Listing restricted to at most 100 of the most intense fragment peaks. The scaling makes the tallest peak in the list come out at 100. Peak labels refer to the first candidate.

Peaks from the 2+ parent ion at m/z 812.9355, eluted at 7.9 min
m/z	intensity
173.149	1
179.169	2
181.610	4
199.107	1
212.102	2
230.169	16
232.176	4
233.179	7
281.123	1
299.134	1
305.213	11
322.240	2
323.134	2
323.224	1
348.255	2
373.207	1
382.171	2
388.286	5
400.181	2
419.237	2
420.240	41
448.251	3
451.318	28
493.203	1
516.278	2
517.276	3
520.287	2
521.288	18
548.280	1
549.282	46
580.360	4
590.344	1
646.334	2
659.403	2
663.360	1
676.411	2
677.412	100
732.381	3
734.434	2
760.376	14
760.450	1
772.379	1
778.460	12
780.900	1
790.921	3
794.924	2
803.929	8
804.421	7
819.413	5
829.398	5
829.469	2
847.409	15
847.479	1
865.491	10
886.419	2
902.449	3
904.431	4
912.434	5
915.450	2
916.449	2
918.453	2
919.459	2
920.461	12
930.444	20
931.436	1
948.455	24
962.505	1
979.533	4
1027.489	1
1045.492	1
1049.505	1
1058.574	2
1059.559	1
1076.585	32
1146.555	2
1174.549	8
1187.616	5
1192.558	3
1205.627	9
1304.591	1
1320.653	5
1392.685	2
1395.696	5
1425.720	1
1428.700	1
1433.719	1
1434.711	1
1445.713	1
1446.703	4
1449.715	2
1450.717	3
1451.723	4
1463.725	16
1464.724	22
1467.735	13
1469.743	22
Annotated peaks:
y1 451.318
y2 580.360
y3 677.412
y4 778.460
y5 865.491
y6 979.533
y7 1076.585
y8 1205.627
b1 420.240
b2 549.282
b3 646.334
b4 760.376
b5 847.409
b6 948.455
b8 1174.549
y3-H2O 659.403
y4-H2O 760.450
y5-H2O 847.479
y6-NH3 962.505
y7-H2O 1058.574
y7-NH3 1059.559
y8-H2O 1187.616
b5-H2O 829.398
b6-H2O 930.444
b6-NH3 931.436
b7-H2O 1027.489
a2 521.288
a4 732.381
a5 819.413
a6 920.461
a8 1146.555
precursor-H2O^2+ 803.929
precursor-NH3^2+ 804.421
internal TP 199.107
internal PN 212.102
internal PNS-H2O 281.123
internal PNS 299.134
internal PNST 400.181
intact tag 305.213
Sequence: [+304.2071]-DEPNSTPEK[+304.2071] - confident
Mods: a TMTpro tag on the N-terminus and a TMTpro tag on K9 | Theoretical neutral mass: 1623.8601 Da | Precursor mass error: -2.3 ppm | Intensity explained: 69% | Bond coverage: 8 of 8 | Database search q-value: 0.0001 | Protein's organism: Homo sapiens | Order taken from the database: none

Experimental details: The sample was prepared from Homo sapiens. Conditions of this sample: material: Merkel cell carcinoma cells. The protease here was trypsin. Instrument and fragmentation method: Orbitrap Eclipse, HCD.